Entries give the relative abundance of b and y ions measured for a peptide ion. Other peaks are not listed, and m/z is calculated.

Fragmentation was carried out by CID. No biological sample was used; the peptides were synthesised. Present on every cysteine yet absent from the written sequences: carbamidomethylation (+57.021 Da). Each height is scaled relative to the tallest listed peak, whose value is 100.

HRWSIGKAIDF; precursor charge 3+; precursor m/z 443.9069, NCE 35
[147.587,2][b2^2] [166.086,47][y1]
[240.627,5][b3^2] [281.113,24][y2]
[284.143,8][b4^2] [294.167,13][b2]
[297.168,2][y5^2] [325.679,5][y6^2]
[340.685,29][b5^2] [369.196,3][b6^2]
[382.221,3][y7^2] [394.197,10][y3]
[433.243,21][b7^2] [465.234,1][y4]
[468.762,28][b8^2] [480.247,3][b3]
[518.777,4][y9^2] [525.304,68][b9^2]
[567.279,9][b4] [582.817,100][b10^2]
[593.329,1][y5] [596.827,17][y10^2]
[650.351,26][y6] [680.363,10][b5]
[737.384,4][b6] [763.435,3][y7]
[850.467,2][y8] [865.479,1][b7]
[936.516,1][b8] [1036.546,1][y9]

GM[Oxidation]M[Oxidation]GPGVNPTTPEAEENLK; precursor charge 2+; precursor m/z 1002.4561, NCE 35
[352.100,1][b3] [374.240,1][y3]
[409.121,1][b4] [503.282,3][y4]
[506.174,1][b5] [515.756,1][y9^2]
[563.195,2][b6] [566.280,1][y10^2]
[614.806,1][y11^2] [632.325,4][y5]
[662.264,13][b7] [703.362,5][y6]
[721.362,1][y13^2] [776.307,20][b8]
[798.399,7][y15^2] [826.910,4][y16^2]
[832.405,1][y7] [873.359,1][b9]
[929.457,100][y8] [974.407,6][b10]
[1030.505,14][y9] [1075.455,33][b11]
[1131.553,3][y10] [1172.507,1][b12]
[1228.606,79][y11] [1301.550,2][b13]
[1342.649,57][y12] [1372.587,2][b14]
[1441.717,3][y13] [1498.738,1][y14]
[1501.630,2][b15] [1595.791,5][y15]
[1630.672,1][b16] [1652.813,3][y16]
[1744.715,1][b17] [1799.848,1][y17]
[1857.799,1][b18]

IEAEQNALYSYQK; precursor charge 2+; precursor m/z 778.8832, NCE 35
[243.134,8][b2] [275.171,5][y2]
[314.171,8][b3] [401.211,1][y6^2]
[438.235,17][y3] [443.214,10][b4]
[525.267,100][y4] [557.780,3][y9^2]
[571.272,10][b5] [622.301,2][y10^2]
[657.820,39][y11^2] [685.315,10][b6]
[688.330,76][y5] [722.341,10][y12^2]
[756.352,18][b7] [801.414,42][y6]
[869.436,22][b8] [872.451,25][y7]
[986.494,42][y8] [1032.500,45][b9]
[1114.553,37][y9] [1119.532,7][b10]
[1243.595,24][y10] [1282.595,6][b11]
[1314.632,40][y11] [1410.654,12][b12]
[1443.675,1][y12]

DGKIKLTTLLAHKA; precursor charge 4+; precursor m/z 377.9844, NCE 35
[173.056,3][b2] [178.108,7][y3^2]
[180.448,1][y5^3] [181.448,1][b5^3]
[213.627,18][y4^2] [218.143,16][y6^3]
[218.150,16][y2] [219.143,2][b6^3]
[252.825,1][b7^3] [270.169,22][y5^2]
[271.668,5][b5^2] [285.508,2][y8^3]
[286.508,2][b8^3] [301.151,7][b3]
[323.203,24][y9^3] [326.711,8][y6^2]
[328.211,15][b6^2] [355.209,57][y3]
[361.897,5][b10^3] [365.901,10][y10^3]
[378.734,1][b7^2] [403.596,20][y11^3]
[414.235,19][b4] [426.246,100][y4]
[427.758,64][y8^2] [429.258,25][b8^2]
[431.263,5][b12^3] [446.294,20][y12^3]
[465.301,50][y13^3] [473.961,36][b13^3]
[484.300,27][y9^2] [485.800,42][b9^2]
[539.330,40][y5] [542.330,41][b5]
[542.342,41][b10^2] [548.348,3][y10^2]
[577.861,2][b11^2] [604.890,2][y11^2]
[652.414,7][y6] [655.414,4][b6]
[668.937,1][y12^2] [697.448,1][y13^2]
[710.438,1][b13^2] [753.462,2][y7]
[756.461,4][b7] [854.509,1][y8]
[857.509,3][b8] [967.594,1][y9]
[970.593,1][b9]

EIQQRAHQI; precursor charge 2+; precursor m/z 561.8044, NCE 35
[243.134,11][b2] [260.160,8][y2]
[328.180,1][b5^2] [363.698,1][b6^2]
[371.193,1][b3] [376.712,1][y6^2]
[397.219,9][y3] [432.228,22][b7^2]
[440.741,22][y7^2] [468.257,4][y4]
[496.257,100][b8^2] [497.283,9][y8^2]
[624.358,6][y5] [655.352,6][b5]
[726.389,13][b6] [752.416,6][y6]
[863.448,35][b7] [880.475,7][y7]

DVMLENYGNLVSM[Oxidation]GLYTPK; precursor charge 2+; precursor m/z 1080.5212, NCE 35
[345.213,24][y3] [346.143,7][b3]
[459.227,3][b4] [506.263,4][y9^2]
[508.277,12][y4] [588.270,5][b5]
[621.361,7][y5] [648.337,2][y12^2]
[678.382,17][y6] [702.313,8][b6]
[825.417,14][y7] [851.411,6][y15^2]
[865.376,20][b7] [912.450,100][y8]
[922.398,6][b8] [973.474,17][y17^2]
[1011.518,22][y9] [1023.008,7][y18^2]
[1036.440,22][b9] [1124.602,8][y10]
[1149.525,19][b10] [1238.645,9][y11]
[1248.593,38][b11] [1295.666,48][y12]
[1335.625,12][b12] [1458.730,11][y13]
[1482.660,11][b13] [1539.682,3][b14]
[1572.773,15][y14] [1652.766,10][b15]
[1701.815,9][y15] [1814.899,1][y16]
[1815.829,39][b16] [1916.877,13][b17]

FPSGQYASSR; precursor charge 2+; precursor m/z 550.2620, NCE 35
[175.119,1][y1] [245.128,7][b2]
[262.151,1][y2] [292.145,1][y5^2]
[332.160,5][b3] [349.183,5][y3]
[356.175,1][y6^2] [389.182,2][b4]
[420.220,10][y4] [428.201,1][y8^2]
[476.728,100][y9^2] [517.241,4][b5]
[583.283,18][y5] [680.304,2][b6]
[711.342,6][y6] [751.341,2][b7]
[768.363,18][y7] [838.373,2][b8]
[855.396,34][y8] [925.405,1][b9]
[952.448,3][y9]

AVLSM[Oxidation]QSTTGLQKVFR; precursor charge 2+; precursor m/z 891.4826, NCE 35
[284.197,1][b3] [322.187,21][y2]
[371.229,5][b4] [421.256,19][y3]
[518.264,6][b5] [525.309,3][y9^2]
[549.351,28][y4] [568.825,5][y10^2]
[632.854,11][y11^2] [646.323,11][b6]
[677.409,36][y5] [681.358,5][b13^2]
[706.372,19][y12^2] [733.355,11][b7]
[749.888,42][y13^2] [790.493,22][y6]
[804.427,12][b15^2] [806.430,64][y14^2]
[834.403,14][b8] [847.515,100][y7]
[855.964,44][y15^2] [935.450,4][b9]
[948.562,56][y8] [992.472,9][b10]
[1049.610,45][y9] [1105.556,7][b11]
[1136.642,64][y10] [1233.614,7][b12]
[1264.701,36][y11] [1361.709,7][b13]
[1411.736,7][y12] [1460.778,15][b14]
[1498.768,15][y13] [1607.846,12][b15]
[1611.852,1][y14]